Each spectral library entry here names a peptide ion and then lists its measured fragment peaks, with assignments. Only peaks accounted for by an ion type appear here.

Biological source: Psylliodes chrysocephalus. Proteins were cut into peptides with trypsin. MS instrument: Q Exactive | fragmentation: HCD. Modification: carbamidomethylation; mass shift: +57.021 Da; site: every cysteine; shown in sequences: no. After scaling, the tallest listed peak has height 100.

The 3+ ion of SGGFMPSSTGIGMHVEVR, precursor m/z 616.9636
145.060	9	b2
157.097	9	internal PS-CO
175.119	16	y1
185.092	11	internal PS
202.082	24	b3
228.135	5	internal GIG
257.160	7	y2-NH3
274.187	23	y2
321.156	50	a4
331.138	6	b4-H2O
349.150	39	b4
403.230	9	y3
452.196	9	a5
462.185	5	b5-H2O
480.192	8	b5
502.304	8	y4
543.281	6	internal PSSTGI
549.792	7	y10(2+)
593.308	13	y11(2+)
636.821	21	y12(2+)
639.359	16	y5
676.344	9	y13-H2O(2+)
685.348	100	y13(2+)
750.869	16	y14(2+)
827.419	49	y7
940.504	8	y8
997.527	21	y9
1098.571	11	y10
1185.604	10	y11
1272.636	11	y12
Probability: 99%

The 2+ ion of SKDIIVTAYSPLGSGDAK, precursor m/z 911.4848
129.102	26	y1-H2O
136.076	5	imm. Y
147.113	5	y1
171.113	19	internal LG
216.134	27	b2
218.150	15	y2
229.119	8	internal DI
313.150	10	b3-H2O
331.161	43	b3
342.202	17	internal DII
390.198	7	y4
416.251	18	a4
426.235	9	b4-H2O
441.270	8	internal DIIV
444.245	50	b4
470.299	5	internal KDII
477.230	9	y5
527.242	8	internal PLGSGD
529.334	25	a5
534.251	21	y6
539.319	5	b5-H2O
557.330	35	b5
628.404	15	a6
656.397	35	b6
744.389	52	y8
757.438	11	b7
810.479	5	b8-H2O
828.481	15	b8
831.421	41	y9
902.976	6	prec-NH3(2+)
991.542	9	b9
994.483	47	y10
1065.521	41	y11
1078.582	7	b10
1148.564	6	y12-H2O
1166.568	100	y12
1265.636	82	y13
1378.724	41	y14
1491.795	8	y15
1606.826	13	y16
Probability: 99%

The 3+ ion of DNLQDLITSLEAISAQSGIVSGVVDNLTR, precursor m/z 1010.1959
216.098	4	internal QS
228.135	5	internal NL
230.077	29	b2
242.149	4	internal LQ
276.167	14	y2
287.134	4	internal SAQ
315.165	4	a3
343.159	17	b3
357.174	4	internal LQD
401.200	5	internal SLEA
471.220	4	b4
503.295	20	y4
569.222	5	b5-NH3
586.247	15	b5
618.322	26	y5
671.334	4	a6
682.305	16	b6-NH3
699.330	23	b6
717.393	28	y6
795.396	23	b7-NH3
812.418	23	b7
816.451	12	y7
873.480	59	y8
913.467	8	b8
960.511	100	y9
982.489	5	b9-H2O
1059.577	89	y10
1172.650	12	y11
1229.686	37	y12
1313.664	10	b12
1316.718	36	y13
1444.778	18	y14
1515.804	6	y15
1602.828	17	y16
Probability: 99%

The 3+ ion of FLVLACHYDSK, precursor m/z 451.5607
120.081	100	imm. F
129.102	13	y1-H2O
130.086	7	y1-NH3
136.075	8	imm. Y
147.113	11	y1
233.165	40	a2
234.145	27	y2
261.160	14	b2
440.683	9	y7(2+)
497.223	13	y8(2+)
512.233	6	y4
546.757	9	y9(2+)
649.290	6	y5
809.322	6	y6
880.362	16	y7
993.437	6	y8
Probability: 99%